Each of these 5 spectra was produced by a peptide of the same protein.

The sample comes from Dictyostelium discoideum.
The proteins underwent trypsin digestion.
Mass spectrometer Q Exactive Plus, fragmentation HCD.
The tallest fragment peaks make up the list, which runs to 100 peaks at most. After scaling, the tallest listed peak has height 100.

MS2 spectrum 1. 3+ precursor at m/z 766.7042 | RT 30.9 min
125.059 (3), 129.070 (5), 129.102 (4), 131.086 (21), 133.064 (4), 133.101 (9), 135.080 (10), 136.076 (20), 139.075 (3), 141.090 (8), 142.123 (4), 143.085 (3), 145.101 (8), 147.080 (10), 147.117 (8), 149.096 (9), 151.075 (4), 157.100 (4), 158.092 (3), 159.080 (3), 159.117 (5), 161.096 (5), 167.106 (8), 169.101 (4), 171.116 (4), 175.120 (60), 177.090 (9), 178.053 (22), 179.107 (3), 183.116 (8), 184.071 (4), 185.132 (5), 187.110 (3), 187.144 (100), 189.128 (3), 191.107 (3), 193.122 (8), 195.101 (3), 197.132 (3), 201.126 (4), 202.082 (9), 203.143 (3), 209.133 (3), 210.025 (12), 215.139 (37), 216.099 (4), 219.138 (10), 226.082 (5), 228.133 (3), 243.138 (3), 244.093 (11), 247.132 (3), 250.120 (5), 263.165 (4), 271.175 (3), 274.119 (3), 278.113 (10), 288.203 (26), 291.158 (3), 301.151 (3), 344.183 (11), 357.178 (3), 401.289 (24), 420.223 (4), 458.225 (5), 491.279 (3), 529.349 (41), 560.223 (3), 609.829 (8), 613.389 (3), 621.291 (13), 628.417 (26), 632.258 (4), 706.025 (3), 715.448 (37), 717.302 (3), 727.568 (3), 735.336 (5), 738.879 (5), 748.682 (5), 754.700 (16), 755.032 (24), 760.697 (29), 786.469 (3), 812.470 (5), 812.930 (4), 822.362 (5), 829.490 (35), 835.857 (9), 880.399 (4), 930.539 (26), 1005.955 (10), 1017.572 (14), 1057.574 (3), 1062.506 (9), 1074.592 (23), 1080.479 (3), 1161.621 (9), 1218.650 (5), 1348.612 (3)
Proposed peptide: TIENYNSGGGSGSGSTNSVQLIR, 0.99
Assignments: 136.076 is immonium Y, 158.092 is y1-17, 175.120 is y1, 184.071 is internal NS-18, 187.110 is internal SV, 187.144 is a2, 197.132 is b2-18, 202.082 is internal NS, 215.139 is b2, 216.099 is internal TN, 226.082 is internal EN-18, 228.133 is internal VQ, 244.093 is internal EN, 250.120 is internal NY-28, 271.175 is y2-17, 278.113 is internal NY, 288.203 is y2, 301.151 is internal NSV, 344.183 is b3, 357.178 is internal IEN, 401.289 is y3, 458.225 is b4, 529.349 is y4, 609.829 is y12^2, 621.291 is b5, 628.417 is y5, 715.448 is y6, 735.336 is b6, 738.879 is y16^2, 760.697 is prec-18^3, 812.470 is y7-17, 822.362 is b7, 829.490 is y7, 930.539 is y8, 1017.572 is y9, 1057.574 is y10-17, 1074.592 is y10, 1161.621 is y11, 1218.650 is y12

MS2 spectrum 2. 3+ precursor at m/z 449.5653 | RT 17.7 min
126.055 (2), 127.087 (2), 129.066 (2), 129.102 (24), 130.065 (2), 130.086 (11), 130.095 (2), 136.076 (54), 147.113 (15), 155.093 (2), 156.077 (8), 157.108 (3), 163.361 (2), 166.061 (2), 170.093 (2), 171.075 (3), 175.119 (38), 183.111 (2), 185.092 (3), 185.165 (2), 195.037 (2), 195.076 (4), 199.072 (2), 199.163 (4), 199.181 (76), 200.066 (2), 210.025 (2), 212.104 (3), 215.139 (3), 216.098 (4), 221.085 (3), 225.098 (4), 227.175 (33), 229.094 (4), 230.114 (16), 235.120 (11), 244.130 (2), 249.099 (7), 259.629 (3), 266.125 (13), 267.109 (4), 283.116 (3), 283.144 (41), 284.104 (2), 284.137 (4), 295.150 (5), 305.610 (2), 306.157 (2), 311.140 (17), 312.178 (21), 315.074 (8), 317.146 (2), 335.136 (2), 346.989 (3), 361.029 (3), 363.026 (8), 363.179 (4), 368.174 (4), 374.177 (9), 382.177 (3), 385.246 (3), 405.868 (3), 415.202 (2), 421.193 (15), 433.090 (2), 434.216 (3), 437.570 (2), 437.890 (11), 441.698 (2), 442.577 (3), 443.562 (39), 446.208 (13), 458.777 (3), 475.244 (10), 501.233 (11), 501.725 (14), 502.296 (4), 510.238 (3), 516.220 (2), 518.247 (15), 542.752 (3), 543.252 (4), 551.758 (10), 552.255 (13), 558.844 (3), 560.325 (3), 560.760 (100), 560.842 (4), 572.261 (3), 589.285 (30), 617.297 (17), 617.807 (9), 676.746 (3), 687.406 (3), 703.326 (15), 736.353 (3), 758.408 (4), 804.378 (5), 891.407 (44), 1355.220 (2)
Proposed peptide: LLTQSTNNYHR, 0.99
Assignments: 136.076 is immonium Y, 157.108 is y1-18, 175.119 is y1, 199.181 is a2, 212.104 is internal TQ-18, 215.139 is internal LT, 216.098 is internal QS, 227.175 is b2, 229.094 is internal NN, 230.114 is internal TQ, 295.150 is y4^2, 312.178 is y2, 317.146 is internal TQS, 374.177 is y9^3, 443.562 is prec-18^3, 446.208 is y7^2, 475.244 is y3, 501.233 is y8-18^2, 501.725 is y8-17^2, 510.238 is y8^2, 551.758 is y9-18^2, 552.255 is y9-17^2, 560.760 is y9^2, 572.261 is y4-17, 589.285 is y4, 617.297 is y10^2, 703.326 is y5, 758.408 is b7, 804.378 is y6, 891.407 is y7

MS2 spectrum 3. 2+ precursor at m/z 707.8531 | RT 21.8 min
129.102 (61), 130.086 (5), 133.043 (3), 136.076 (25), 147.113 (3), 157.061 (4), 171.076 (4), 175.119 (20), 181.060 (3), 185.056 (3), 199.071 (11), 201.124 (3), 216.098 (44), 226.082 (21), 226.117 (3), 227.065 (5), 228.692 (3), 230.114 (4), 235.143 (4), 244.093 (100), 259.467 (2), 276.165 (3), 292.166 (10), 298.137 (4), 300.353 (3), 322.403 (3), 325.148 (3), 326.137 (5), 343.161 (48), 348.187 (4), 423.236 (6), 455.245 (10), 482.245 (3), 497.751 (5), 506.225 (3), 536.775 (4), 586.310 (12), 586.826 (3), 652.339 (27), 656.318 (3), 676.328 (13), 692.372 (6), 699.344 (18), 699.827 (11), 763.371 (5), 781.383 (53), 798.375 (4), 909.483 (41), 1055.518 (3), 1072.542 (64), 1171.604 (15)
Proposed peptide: NEVYKETQFTR, 0.99
Assignments: 136.076 is immonium Y, 175.119 is y1, 216.098 is a2, 226.082 is b2-18, 227.065 is b2-17, 230.114 is internal TQ, 244.093 is b2, 276.165 is y2, 292.166 is internal YK, 325.148 is b3-18, 326.137 is b3-17, 343.161 is b3, 423.236 is y3, 455.245 is y7^2, 506.225 is b4, 536.775 is y8^2, 586.310 is y9^2, 652.339 is y5, 699.344 is prec-17^2, 763.371 is b6, 781.383 is y6, 909.483 is y7, 1055.518 is y8-17, 1072.542 is y8, 1171.604 is y9

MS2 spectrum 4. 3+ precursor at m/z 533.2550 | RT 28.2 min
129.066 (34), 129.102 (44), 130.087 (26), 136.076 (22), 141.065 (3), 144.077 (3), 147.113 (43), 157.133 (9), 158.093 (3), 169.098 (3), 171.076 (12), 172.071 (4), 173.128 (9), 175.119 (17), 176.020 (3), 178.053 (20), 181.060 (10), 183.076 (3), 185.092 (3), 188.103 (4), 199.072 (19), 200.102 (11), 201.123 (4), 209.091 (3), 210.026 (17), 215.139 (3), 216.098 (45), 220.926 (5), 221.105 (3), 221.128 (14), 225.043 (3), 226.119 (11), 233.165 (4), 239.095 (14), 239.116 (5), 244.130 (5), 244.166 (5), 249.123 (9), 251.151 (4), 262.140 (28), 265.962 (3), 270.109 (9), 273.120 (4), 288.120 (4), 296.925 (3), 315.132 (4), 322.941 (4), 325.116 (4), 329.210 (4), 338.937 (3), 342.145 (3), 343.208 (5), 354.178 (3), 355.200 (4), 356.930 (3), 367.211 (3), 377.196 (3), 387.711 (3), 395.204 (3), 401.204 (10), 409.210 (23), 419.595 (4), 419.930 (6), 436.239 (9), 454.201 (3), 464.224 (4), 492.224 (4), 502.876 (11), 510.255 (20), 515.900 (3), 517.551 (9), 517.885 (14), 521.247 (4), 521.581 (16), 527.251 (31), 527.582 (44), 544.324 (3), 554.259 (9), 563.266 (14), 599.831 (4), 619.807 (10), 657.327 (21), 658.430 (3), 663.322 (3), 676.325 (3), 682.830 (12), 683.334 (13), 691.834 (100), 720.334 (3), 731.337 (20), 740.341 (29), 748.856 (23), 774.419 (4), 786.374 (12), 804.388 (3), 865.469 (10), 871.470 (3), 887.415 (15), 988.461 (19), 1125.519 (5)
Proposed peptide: TNGSLHTTEFTFDK, 0.99
Assignments: 129.102 is y1-18, 130.087 is y1-17, 144.077 is internal NG-28, 147.113 is y1, 172.071 is internal NG, 173.128 is internal SL-28, 188.103 is a2, 199.072 is b2-17, 201.123 is internal SL, 216.098 is b2, 221.105 is internal HT-18, 221.128 is internal FT-28, 239.116 is internal HT, 244.130 is y2-18, 249.123 is internal FT, 251.151 is internal LH, 262.140 is y2, 273.120 is b3, 342.145 is b4-18, 395.204 is internal GSLH, 409.210 is y3, 510.255 is y4, 527.251 is prec-18^3, 527.582 is prec-17^3, 554.259 is y9-18^2, 563.266 is y9^2, 619.807 is y10^2, 657.327 is y5, 663.322 is y11^2, 682.830 is y12-18^2, 683.334 is y12-18^2 iso1, 691.834 is y12^2, 740.341 is y13-17^2, 748.856 is y13^2, 786.374 is y6, 887.415 is y7, 988.461 is y8, 1125.519 is y9

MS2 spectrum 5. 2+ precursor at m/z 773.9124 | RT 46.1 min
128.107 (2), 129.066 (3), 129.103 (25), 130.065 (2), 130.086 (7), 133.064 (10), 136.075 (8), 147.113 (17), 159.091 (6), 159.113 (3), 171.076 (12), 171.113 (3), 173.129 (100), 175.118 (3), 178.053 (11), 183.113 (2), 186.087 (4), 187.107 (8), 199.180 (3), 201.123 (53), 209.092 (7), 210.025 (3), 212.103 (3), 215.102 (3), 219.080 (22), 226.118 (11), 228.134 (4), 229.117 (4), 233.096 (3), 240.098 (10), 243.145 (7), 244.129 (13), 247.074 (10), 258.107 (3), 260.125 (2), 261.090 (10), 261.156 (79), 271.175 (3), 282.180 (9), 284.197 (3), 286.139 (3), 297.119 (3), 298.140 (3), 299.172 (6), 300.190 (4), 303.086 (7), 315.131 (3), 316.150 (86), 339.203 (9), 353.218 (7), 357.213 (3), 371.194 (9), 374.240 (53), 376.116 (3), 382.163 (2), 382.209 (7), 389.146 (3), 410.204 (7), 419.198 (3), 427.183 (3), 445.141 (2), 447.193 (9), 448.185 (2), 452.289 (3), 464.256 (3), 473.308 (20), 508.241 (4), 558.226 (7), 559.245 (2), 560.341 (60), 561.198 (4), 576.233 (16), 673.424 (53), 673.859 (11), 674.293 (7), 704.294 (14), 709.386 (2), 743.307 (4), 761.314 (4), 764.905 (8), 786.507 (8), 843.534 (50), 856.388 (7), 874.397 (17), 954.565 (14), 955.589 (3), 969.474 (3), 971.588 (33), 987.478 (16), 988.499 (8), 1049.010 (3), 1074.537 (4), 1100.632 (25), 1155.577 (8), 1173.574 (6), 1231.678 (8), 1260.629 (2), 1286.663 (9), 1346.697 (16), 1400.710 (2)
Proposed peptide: SLDMEQGIISVINK, 0.99
Assignments: 129.103 is y1-18, 130.086 is y1-17, 147.113 is y1, 159.113 is internal SV-28, 171.113 is internal GI, 173.129 is a2, 183.113 is b2-18, 186.087 is internal QG, 187.107 is internal SV, 201.123 is b2, 219.080 is internal DM-28, 228.134 is internal IN, 229.117 is internal LD, 233.096 is internal ME-28, 240.098 is internal EQ-18, 243.145 is y2-18, 244.129 is y2-17, 247.074 is internal DM, 258.107 is internal EQ, 261.090 is internal ME, 261.156 is y2, 282.180 is internal ISV-18, 284.197 is internal GII, 297.119 is internal EQG-18, 298.140 is b3-18, 299.172 is internal QGI, 300.190 is internal ISV, 315.131 is internal EQG, 316.150 is b3, 357.213 is y3-17, 374.240 is y3, 376.116 is internal DME, 389.146 is internal MEQ, 419.198 is a4, 447.193 is b4, 473.308 is y4, 558.226 is b5-18, 560.341 is y5, 576.233 is b5, 673.424 is y6, 673.859 is y12^2, 704.294 is b6, 743.307 is b7-18, 761.314 is b7, 764.905 is prec-18^2, 786.507 is y7, 843.534 is y8, 856.388 is b8-18, 874.397 is b8, 954.565 is y9-17, 969.474 is b9-18, 971.588 is y9, 987.478 is b9, 1100.632 is y10, 1155.577 is b11-18, 1173.574 is b11, 1231.678 is y11, 1286.663 is b12, 1346.697 is y12, 1400.710 is b13

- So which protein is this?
  RCR-type E3 ubiquitin transferase (DDB_G0284853, Q54P29).